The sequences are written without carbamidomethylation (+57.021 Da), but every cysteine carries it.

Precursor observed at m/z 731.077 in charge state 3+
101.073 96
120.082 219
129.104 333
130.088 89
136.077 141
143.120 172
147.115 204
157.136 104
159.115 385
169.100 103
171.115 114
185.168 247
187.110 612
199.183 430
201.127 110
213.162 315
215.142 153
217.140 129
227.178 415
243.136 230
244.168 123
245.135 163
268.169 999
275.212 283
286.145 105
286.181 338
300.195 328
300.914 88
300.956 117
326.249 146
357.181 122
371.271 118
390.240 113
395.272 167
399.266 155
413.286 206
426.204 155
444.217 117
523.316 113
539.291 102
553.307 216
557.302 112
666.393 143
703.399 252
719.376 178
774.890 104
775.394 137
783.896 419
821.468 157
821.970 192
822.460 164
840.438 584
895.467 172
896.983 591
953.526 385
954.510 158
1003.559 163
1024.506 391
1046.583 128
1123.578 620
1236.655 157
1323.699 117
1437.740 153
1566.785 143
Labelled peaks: [(129.104, "y1-H2O"), (130.088, "y1-NH3"), (136.077, "Y immonium"), (147.115, "y1"), (159.115, "a2"), (169.100, "b2-H2O"), (185.168, "internal VL-CO"), (187.110, "b2"), (199.183, "internal LL-CO"), (201.127, "internal SI"), (213.162, "internal VL"), (215.142, "internal IE-CO"), (227.178, "internal LL"), (243.136, "internal IE"), (268.169, "b3-H2O"), (275.212, "y2"), (286.181, "b3"), (300.195, "internal SVL"), (326.249, "internal VLL"), (357.181, "internal IEN"), (371.271, "a4"), (390.240, "y3"), (399.266, "b4"), (444.217, "internal IENS"), (553.307, "y4"), (666.393, "y5"), (719.376, "y12++"), (774.890, "y13-H2O++"), (775.394, "y13-H2O++ iso1"), (783.896, "y13++"), (840.438, "y14++"), (895.467, "y7"), (896.983, "y15++"), (953.526, "y16++"), (1024.506, "y8"), (1046.583, "y18++"), (1123.578, "y9"), (1236.655, "y10"), (1323.699, "y11"), (1437.740, "y12"), (1566.785, "y13")]
Likeliest peptide: VSVLLIENSIVENDIYDKK, secure, 99%
Chemical formula: C98H163N23O33
Calculated mass: 2190.1784 Da
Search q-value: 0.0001
Protein: HDIG domain-containing protein (RAK27_04860, A0AAW9JTQ0)
Location: 216-234
Taxon: Carnobacterium maltaromaticum
Order not shown by the fragments: N13-D14

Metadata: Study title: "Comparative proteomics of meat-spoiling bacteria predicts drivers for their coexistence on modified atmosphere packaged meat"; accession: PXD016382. The sample: material: bacterial cells; medium: meat simulation medium; time: exponential growth phase. The protease used was trypsin. Fragmentation by HCD; spectra measured on Q Exactive HF-X.